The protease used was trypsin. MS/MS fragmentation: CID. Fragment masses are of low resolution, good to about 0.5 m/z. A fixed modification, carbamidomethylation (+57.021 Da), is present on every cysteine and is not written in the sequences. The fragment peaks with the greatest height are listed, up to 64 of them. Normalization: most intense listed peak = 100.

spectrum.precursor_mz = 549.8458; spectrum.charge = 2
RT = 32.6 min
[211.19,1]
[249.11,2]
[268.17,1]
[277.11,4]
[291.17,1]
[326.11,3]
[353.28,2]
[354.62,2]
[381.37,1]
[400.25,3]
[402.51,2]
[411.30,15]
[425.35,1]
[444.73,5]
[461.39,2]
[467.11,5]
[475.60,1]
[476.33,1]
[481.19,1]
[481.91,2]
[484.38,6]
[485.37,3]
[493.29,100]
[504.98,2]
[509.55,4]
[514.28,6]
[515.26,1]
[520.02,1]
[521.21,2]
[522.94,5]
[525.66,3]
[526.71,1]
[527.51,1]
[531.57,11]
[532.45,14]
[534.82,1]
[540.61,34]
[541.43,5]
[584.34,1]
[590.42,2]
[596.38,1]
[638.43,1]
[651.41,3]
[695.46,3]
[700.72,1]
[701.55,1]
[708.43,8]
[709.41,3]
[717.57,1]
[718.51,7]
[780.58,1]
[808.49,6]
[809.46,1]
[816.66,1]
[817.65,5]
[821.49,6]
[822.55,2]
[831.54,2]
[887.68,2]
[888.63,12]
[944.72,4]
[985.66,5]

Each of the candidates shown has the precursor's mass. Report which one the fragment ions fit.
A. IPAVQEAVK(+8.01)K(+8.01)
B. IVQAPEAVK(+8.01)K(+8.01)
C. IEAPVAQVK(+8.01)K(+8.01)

The answer is A, IPAVQEAVK(+8.01)K(+8.01). Tally of matched b and y ions: 16 for A, 10 for B and 7 for C.

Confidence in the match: confident, 99%
Fragment annotation: 461.39 y4, 590.42 y5, 718.51 y6, 817.65 y7, 888.63 y8, 985.66 y9, 493.29 y9 2+, 709.41 b7, 808.49 b8, 944.72 b9, 484.38 y9-H2O 2+, 540.61 p-H2O 2+, 809.46 b8 M+1